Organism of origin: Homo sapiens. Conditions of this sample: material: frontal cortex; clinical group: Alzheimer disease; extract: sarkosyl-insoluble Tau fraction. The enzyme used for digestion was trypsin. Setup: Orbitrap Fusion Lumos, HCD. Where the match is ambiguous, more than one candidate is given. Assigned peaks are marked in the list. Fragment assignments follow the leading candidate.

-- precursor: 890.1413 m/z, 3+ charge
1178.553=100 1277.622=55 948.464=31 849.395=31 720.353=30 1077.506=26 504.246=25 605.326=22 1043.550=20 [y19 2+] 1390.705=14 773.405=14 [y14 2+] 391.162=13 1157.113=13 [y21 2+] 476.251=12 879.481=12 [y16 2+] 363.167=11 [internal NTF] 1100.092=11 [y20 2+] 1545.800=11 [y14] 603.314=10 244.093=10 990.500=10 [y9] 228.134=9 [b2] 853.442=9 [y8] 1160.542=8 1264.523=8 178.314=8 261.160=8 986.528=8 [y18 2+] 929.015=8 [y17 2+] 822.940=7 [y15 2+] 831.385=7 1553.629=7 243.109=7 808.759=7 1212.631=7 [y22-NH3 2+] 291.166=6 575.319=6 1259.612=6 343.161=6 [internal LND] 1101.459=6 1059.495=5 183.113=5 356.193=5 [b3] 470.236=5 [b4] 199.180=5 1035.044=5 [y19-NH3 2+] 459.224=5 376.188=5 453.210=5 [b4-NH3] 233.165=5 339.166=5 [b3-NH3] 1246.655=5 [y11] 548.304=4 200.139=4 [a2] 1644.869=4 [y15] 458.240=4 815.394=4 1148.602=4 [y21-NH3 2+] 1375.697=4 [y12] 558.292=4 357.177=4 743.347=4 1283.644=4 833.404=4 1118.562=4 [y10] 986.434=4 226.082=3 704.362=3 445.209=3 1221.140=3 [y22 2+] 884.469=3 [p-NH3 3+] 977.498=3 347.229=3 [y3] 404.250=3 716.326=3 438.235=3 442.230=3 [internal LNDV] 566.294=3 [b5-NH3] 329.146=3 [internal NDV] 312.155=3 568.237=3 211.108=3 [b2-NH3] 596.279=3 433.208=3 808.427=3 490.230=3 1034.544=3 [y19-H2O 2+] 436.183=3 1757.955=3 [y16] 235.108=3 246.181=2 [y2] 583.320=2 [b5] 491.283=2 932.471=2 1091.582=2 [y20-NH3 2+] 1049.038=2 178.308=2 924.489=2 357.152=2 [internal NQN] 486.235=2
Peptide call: LNQNLNDVLVGLEKQHGSNTFTVK (prob. 0.99)
Molecular formula: C116H190N34O38; Precursor mass error: +1.5 ppm; Explained intensity: 29%; Bond coverage: 16 of 23; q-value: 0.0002; Source protein: Myc box-dependent-interacting protein 1 (BIN1, O00499); Taxon: Homo sapiens; Precursor neutral mass: 2667.402 Da; Stretches of unproven order: L1-N2, G11-L12, G17-F21, V23-K24